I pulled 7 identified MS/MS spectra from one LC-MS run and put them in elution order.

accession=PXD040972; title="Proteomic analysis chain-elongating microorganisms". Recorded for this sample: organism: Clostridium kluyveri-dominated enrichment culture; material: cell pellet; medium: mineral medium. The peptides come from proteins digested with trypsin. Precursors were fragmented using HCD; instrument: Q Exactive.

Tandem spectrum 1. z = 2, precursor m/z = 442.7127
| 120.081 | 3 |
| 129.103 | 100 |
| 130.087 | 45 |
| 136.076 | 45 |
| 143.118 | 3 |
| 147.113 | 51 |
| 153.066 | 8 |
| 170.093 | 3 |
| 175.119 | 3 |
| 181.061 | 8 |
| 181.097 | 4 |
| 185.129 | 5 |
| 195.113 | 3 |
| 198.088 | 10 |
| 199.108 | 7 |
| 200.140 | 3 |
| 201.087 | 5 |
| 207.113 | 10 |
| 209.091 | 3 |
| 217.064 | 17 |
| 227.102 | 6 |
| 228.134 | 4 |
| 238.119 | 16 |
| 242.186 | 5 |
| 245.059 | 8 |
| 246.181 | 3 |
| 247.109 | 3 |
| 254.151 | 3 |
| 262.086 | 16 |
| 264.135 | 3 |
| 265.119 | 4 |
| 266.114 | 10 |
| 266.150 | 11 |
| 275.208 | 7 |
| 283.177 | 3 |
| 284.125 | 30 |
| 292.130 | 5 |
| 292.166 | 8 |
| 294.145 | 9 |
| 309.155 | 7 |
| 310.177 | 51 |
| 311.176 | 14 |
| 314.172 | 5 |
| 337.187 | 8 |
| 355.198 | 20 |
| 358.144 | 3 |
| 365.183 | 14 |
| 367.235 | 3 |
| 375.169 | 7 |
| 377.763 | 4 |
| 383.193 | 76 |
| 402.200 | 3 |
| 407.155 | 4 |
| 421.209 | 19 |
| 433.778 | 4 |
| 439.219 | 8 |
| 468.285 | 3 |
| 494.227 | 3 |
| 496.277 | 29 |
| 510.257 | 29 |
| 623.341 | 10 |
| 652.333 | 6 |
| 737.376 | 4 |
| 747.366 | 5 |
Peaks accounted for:
147.11 → y1
310.18 → y2
439.22 → y3
510.26 → y4
623.34 → y5
262.09 → b2
375.17 → b3
129.10 → y1-H2O
130.09 → y1-NH3
292.17 → y2-H2O
421.21 → y3-H2O
198.09 → b2-CH4SO
245.06 → b2-NH3
358.14 → b3-NH3
314.17 → int. LAE
136.08 → imm. Y
Suggested sequence: M(ox)NLAEYK
Estimated probability: 99%

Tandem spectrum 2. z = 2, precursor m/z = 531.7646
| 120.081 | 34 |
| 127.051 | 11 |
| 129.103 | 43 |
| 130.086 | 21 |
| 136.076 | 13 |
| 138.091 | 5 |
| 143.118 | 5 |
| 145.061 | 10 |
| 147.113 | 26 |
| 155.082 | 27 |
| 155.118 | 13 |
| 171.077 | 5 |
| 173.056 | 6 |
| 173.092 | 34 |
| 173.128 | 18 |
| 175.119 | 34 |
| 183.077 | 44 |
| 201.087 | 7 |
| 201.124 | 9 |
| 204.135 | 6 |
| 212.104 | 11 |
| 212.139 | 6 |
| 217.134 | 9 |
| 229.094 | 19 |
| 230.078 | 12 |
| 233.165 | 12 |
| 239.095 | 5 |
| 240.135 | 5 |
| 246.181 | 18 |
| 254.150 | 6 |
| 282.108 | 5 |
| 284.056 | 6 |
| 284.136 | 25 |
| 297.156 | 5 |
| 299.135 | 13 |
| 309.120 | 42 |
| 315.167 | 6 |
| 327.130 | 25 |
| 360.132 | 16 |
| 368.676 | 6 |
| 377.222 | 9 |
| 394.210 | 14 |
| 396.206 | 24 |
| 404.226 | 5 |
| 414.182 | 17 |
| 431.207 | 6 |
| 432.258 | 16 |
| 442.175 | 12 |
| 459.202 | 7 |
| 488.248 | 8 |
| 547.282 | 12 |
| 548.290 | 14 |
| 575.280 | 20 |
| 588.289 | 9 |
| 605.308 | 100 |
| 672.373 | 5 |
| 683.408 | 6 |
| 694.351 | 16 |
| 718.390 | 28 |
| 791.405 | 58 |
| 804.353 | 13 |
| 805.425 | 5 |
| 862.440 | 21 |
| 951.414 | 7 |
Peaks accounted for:
147.11 → y1
246.18 → y2
377.22 → y3
548.29 → y5
605.31 → y6
718.39 → y7
805.43 → y8
862.44 → y9
201.09 → b2
129.10 → y1-H2O
130.09 → y1-NH3
394.21 → y8-H2O++
183.08 → b2-H2O
327.13 → b4-H2O
173.09 → a2
229.09 → int. GGN
315.17 → int. GSIG
360.13 → int. GGNM
Suggested sequence: EAGSIGGNMVK
Estimated probability: 99%

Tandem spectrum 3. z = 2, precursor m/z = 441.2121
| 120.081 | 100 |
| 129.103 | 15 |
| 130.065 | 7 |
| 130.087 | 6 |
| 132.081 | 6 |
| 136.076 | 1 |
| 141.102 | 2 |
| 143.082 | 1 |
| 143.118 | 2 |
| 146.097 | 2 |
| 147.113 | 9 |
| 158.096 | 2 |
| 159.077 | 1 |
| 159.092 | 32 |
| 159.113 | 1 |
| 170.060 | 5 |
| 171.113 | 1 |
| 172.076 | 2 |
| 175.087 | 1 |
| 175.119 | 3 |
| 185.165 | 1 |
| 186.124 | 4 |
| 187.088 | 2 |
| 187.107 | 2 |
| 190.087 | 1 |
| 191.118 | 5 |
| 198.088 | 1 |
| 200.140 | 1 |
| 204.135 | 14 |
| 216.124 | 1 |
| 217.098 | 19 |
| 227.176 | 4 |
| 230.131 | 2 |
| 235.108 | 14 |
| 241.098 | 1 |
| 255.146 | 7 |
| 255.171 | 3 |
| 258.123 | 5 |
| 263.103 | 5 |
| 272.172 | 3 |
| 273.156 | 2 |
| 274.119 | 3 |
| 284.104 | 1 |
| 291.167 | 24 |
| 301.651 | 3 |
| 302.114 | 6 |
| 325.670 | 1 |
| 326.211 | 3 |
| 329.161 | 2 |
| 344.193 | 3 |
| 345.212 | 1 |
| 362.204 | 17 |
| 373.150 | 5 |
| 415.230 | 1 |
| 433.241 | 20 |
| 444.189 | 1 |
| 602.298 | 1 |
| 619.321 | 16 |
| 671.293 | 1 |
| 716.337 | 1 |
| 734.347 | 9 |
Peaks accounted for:
147.11 → y1
204.14 → y2
291.17 → y3
362.20 → y4
433.24 → y5
619.32 → y6
734.35 → y7
263.10 → b2
129.10 → y1-H2O
130.09 → y1-NH3
186.12 → y2-H2O
187.11 → y2-NH3
273.16 → y3-H2O
344.19 → y4-H2O
415.23 → y5-H2O
602.30 → y6-NH3
301.65 → y6-NH3++
716.34 → y7-H2O
235.11 → a2
143.08 → int. AA
159.08 → int. AS
230.13 → int. WA-CO
258.12 → int. WA
274.12 → int. DW-CO
302.11 → int. DW
329.16 → int. WAA
373.15 → int. DWA
444.19 → int. DWAA
120.08 → imm. F
159.09 → imm. W
Suggested sequence: FDWAASGK
Estimated probability: 99%

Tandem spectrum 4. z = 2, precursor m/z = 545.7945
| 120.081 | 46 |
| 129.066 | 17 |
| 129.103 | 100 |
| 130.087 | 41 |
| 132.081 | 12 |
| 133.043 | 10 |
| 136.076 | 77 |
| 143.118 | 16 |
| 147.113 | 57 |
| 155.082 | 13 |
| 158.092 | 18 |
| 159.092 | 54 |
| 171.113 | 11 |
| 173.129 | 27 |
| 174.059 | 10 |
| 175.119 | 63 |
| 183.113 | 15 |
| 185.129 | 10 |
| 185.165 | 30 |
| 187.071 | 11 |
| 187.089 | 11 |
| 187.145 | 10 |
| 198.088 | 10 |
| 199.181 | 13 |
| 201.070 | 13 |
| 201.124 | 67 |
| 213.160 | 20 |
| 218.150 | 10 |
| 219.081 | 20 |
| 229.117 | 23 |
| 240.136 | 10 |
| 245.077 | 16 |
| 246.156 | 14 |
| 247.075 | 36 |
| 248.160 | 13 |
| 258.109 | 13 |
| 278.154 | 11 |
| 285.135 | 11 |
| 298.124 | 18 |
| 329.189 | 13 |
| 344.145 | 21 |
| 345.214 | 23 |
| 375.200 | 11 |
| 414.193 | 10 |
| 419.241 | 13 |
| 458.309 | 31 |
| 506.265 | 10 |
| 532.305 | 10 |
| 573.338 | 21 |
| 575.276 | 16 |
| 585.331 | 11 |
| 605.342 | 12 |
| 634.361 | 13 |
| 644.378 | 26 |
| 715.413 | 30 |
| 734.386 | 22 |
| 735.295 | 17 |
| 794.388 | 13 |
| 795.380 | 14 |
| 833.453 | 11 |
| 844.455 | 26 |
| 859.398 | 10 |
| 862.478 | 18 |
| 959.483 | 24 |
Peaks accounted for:
147.11 → y1
278.15 → y2
506.27 → y4
634.36 → y5
862.48 → y7
229.12 → b2
344.15 → b3
585.33 → b5
129.10 → y1-H2O
130.09 → y1-NH3
844.46 → y7-H2O
201.12 → a2
Suggested sequence: VEDIKDIMK
Estimated probability: 99%

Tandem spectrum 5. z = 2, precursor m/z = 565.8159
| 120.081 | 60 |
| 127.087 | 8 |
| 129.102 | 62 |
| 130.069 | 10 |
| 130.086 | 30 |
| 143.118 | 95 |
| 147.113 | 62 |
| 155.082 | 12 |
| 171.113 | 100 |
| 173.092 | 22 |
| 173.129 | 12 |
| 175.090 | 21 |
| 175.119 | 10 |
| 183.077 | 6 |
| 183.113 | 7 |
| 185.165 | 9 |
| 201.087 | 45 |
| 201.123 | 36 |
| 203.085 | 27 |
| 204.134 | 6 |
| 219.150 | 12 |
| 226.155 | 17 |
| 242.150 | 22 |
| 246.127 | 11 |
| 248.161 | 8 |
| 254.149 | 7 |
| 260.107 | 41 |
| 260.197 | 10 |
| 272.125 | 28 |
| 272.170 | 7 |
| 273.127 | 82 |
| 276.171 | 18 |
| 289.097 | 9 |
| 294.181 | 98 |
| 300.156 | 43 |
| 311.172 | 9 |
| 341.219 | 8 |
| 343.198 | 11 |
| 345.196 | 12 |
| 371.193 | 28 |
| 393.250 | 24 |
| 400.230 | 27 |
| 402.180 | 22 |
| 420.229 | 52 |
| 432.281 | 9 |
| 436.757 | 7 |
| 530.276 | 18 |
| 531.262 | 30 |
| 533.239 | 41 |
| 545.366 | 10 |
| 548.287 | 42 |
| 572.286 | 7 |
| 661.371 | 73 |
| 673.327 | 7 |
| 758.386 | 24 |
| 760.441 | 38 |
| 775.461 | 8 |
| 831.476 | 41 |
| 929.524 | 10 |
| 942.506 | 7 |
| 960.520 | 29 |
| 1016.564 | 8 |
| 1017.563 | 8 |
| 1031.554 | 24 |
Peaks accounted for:
147.11 → y1
260.20 → y2
420.23 → y3
548.29 → y4
661.37 → y5
760.44 → y6
831.48 → y7
960.52 → y8
1031.55 → y9
171.11 → b2
300.16 → b3
371.19 → b4
129.10 → y1-H2O
130.09 → y1-NH3
530.28 → y4-H2O
531.26 → y4-NH3
942.51 → y8-H2O
143.12 → a2
343.20 → a4
173.09 → int. AE-CO
183.08 → int. AE-H2O
201.09 → int. AE
242.15 → int. IQ
272.13 → int. AEA
289.10 → int. QC(cam)
341.22 → int. VIQ
402.18 → int. IQC(cam)
Suggested sequence: VAEAVIQC(cam)LK
Estimated probability: 99%

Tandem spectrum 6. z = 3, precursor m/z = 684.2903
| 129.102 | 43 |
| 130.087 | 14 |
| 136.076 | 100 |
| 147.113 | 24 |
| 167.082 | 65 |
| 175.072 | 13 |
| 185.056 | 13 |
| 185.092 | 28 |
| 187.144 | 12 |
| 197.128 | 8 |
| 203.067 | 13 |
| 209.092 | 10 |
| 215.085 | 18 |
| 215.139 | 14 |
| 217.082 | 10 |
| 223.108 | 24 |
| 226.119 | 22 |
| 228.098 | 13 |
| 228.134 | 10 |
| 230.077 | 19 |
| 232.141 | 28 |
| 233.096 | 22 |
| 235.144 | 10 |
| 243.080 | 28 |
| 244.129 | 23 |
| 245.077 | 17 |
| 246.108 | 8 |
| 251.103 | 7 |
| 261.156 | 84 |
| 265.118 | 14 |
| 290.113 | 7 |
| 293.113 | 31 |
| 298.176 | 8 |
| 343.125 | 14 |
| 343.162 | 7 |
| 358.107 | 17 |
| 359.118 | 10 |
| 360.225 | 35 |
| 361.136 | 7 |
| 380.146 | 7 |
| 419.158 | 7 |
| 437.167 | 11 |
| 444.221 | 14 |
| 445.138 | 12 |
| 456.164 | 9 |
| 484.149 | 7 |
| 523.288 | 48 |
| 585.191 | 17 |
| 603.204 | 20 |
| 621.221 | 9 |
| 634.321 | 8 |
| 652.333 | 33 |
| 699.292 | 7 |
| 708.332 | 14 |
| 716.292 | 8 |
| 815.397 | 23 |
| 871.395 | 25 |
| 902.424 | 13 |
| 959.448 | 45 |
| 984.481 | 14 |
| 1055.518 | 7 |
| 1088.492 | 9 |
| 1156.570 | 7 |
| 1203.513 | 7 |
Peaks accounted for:
147.11 → y1
261.16 → y2
360.23 → y3
523.29 → y4
652.33 → y5
815.40 → y6
902.42 → y7
959.45 → y8
1088.49 → y9
1203.51 → y10
621.22 → b6
129.10 → y1-H2O
130.09 → y1-NH3
244.13 → y2-NH3
634.32 → y5-H2O
243.08 → b2-H2O
358.11 → b3-H2O
445.14 → b4-H2O
603.20 → b6-H2O
716.29 → b7-H2O
233.10 → a2
175.07 → int. DS-CO
185.06 → int. DS-H2O
187.14 → int. TL-CO
197.13 → int. TL-H2O
203.07 → int. DS
215.14 → int. TL
217.08 → int. DE-CO
223.11 → int. SY-CO
228.10 → int. SGT-H2O
228.13 → int. LN
230.08 → int. ND
245.08 → int. DE
246.11 → int. SGT
251.10 → int. SY
265.12 → int. YE-CO
293.11 → int. YE
343.16 → int. LND
359.12 → int. NDE
361.14 → int. DSGT
380.15 → int. SYE
437.17 → int. EGSY
136.08 → imm. Y
Suggested sequence: EMDSGTLNDEGSYEYVNK
Estimated probability: 99%

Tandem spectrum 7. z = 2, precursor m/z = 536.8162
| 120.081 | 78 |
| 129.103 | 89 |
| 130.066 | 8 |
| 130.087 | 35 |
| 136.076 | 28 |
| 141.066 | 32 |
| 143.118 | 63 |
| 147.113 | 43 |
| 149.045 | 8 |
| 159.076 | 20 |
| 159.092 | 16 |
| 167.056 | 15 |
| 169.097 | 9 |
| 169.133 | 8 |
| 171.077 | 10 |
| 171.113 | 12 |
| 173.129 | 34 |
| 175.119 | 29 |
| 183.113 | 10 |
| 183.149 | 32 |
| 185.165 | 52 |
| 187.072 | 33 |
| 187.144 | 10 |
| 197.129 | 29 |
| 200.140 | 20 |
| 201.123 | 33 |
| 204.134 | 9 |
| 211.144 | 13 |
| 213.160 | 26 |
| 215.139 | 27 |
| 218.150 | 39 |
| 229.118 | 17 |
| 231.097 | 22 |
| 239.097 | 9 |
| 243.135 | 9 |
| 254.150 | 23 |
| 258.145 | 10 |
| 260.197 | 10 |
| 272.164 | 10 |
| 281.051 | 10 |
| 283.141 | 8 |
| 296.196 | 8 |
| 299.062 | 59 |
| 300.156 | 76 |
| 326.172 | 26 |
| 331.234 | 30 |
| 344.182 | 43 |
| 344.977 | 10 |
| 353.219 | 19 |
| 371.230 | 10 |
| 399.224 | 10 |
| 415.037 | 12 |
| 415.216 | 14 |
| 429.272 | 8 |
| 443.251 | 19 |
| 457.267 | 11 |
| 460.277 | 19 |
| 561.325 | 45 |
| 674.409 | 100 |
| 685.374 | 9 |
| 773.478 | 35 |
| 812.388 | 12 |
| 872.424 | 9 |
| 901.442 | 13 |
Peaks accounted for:
147.11 → y1
218.15 → y2
331.23 → y3
460.28 → y4
561.33 → y5
674.41 → y6
773.48 → y7
187.07 → b2
300.16 → b3
399.22 → b4
129.10 → y1-H2O
130.09 → y1-NH3
200.14 → y2-H2O
201.12 → y2-NH3
443.25 → y4-NH3
159.08 → a2
272.16 → a3
371.23 → a4
326.17 → int. ITE-H2O
344.18 → int. ITE
415.22 → int. TEIA
457.27 → int. ITEI
Suggested sequence: ADLVITEIAK
Estimated probability: 99%